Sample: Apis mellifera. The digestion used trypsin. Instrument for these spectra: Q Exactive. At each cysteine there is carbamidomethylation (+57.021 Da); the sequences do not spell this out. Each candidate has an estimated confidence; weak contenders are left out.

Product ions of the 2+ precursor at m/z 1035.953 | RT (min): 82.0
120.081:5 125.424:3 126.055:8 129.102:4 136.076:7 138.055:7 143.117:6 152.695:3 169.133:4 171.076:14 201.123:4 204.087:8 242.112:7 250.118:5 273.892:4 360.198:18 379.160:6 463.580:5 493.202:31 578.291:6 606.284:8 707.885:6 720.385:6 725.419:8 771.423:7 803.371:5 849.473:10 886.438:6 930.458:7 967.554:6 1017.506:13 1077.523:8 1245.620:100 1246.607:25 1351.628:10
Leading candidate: YDSGCGWPAFNEVLDQGR (60%) / none of these (40%)
Precursor neutral mass: 2069.891 Da
Peak assignments: 360.198: y3, 930.458: y8, 1077.523: y9, 1245.620: y11, 120.081: imm F, 136.076: imm Y